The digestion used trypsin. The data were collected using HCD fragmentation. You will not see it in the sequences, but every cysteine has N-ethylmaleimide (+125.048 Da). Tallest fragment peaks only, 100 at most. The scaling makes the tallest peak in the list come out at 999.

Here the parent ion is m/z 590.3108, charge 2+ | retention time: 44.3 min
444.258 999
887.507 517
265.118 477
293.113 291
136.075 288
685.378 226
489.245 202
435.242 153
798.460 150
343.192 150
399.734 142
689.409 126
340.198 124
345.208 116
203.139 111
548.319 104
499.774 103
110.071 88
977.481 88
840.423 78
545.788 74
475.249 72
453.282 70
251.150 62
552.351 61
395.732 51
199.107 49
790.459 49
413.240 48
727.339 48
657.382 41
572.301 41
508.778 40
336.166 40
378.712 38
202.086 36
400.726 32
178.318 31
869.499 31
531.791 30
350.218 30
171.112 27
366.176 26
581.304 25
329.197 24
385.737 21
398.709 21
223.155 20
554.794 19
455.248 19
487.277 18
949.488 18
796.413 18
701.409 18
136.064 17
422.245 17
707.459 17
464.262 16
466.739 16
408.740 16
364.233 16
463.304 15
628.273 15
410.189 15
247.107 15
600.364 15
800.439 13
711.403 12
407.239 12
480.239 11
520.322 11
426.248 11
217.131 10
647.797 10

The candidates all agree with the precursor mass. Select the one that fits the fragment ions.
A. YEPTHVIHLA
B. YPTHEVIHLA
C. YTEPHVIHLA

A (YEPTHVIHLA). Count the b and y ions that match: 18 for A, 11 for B and 14 for C.

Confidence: 0.99
What each peak is: y8++ (444.258) | y8 (887.507) | a2 (265.118) | b2 (293.113) | Imm-Y (136.075) | internal PTHVIH (685.378) | b8++ (489.245) | y6 (689.409) | y3 (340.198) | y6++ (345.208) | y2 (203.139) | internal PTHVI (548.319) | y9-H2O++ (499.774) | Imm-H (110.071) | b8 (977.481) | b7 (840.423) | b9++ (545.788) | y4 (453.282) | internal IH (251.150) | y5 (552.351) | y7++ (395.732) | internal PT (199.107) | y7 (790.459) | b6 (727.339) | y9++ (508.778) | internal PTH (336.166) | y8-H2O (869.499) | internal HVI (350.218) | internal PT-CO (171.112) | p-H2O++ (581.304) | internal IH-CO (223.155) | internal HVIH (487.277) | a8 (949.488) | internal IHL (364.233) | internal VIHL (463.304) | b5 (628.273) | b8-H2O++ (480.239)